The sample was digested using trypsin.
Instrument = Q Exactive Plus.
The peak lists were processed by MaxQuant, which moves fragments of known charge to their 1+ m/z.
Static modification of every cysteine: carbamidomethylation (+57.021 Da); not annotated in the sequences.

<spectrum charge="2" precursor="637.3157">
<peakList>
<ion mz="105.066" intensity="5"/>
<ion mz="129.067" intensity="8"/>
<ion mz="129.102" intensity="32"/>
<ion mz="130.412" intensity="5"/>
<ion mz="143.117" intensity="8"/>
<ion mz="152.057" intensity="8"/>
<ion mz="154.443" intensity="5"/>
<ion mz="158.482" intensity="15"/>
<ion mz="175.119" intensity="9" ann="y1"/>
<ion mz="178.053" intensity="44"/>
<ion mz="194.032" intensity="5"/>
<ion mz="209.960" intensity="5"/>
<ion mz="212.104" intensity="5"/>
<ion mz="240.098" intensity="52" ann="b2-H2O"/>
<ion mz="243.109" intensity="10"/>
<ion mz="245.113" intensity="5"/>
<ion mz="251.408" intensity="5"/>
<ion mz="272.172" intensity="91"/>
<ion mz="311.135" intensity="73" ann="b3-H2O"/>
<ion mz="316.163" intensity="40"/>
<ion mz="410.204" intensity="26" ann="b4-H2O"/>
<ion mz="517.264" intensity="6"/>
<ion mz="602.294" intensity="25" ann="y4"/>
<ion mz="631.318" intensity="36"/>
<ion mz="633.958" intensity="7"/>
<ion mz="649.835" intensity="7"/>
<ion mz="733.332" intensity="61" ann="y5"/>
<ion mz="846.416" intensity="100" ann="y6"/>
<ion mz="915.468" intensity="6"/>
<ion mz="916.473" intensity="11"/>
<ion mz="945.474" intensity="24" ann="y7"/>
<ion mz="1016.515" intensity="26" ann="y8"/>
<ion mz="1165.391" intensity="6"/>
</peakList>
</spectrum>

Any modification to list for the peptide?
No reportable modification.

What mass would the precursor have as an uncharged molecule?
First m/z − 1.00728, then × 2: 1272.617 Da.

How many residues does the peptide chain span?
10 amino acid residues.

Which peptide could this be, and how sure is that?
EQAVLMTYYR
Assignment confidence: firm
Alternative assignments: n/a